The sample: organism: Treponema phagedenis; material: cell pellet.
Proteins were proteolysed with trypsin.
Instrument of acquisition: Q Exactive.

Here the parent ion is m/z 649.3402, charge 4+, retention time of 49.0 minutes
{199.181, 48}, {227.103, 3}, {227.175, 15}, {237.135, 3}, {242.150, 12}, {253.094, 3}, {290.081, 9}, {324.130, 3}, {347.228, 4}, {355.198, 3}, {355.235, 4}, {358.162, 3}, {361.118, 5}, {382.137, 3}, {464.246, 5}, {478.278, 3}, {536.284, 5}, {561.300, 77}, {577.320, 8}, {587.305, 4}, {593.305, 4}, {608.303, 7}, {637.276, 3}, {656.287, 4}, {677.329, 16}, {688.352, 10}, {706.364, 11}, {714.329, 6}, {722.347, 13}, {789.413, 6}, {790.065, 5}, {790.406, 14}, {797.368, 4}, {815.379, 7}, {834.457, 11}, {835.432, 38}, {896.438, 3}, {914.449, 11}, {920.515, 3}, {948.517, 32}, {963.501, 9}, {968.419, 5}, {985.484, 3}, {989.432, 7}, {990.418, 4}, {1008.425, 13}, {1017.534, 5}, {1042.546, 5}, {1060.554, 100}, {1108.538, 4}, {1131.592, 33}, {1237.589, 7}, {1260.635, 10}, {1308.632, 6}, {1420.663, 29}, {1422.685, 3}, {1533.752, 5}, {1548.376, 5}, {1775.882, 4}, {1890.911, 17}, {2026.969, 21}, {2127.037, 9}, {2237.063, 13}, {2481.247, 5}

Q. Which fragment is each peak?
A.
ion	m/z
y(3)+	347.228
y(5)+	577.320
y(6)+	706.364
y(7)+	834.457
y(8)+	963.501
y(9)+	1060.554
y(10)+	1131.592
y(11)+	1260.635
y(12)+	1420.663
y(13)+	1533.752
y(15)+	1775.882
y(16)+	1890.911
y(18)+	2127.037
y(20)+++	790.065
y(21)+	2481.247
b(2)+	227.175
b(8)+	948.517
y(6)-H2O+	688.352
y(9)-H2O+	1042.546
y(19)-H2O+	2237.063
a(2)+	199.181
a(8)+	920.515
internal PE	227.103
internal VH	237.135
internal LQ	242.150
internal HD	253.094
internal C[Carbamidomethyl]E	290.081
internal PEK	355.198
internal LLQ	355.235
internal DEL	358.162
internal C[Carbamidomethyl]EA	361.118
internal HDE	382.137
internal LQVH	478.278
internal PEKETE	714.329

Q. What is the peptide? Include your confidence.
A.
#1 LLLQVHDELIC[Carbamidomethyl]EAPEKETETVK (99%)
Apparently also in the isolation window: EGHFTTYNGFLDPSTTR (3+), giving b(3)+ 324.130, y(4)+ 464.246, y(5)+ 561.300, y(7)+ 789.413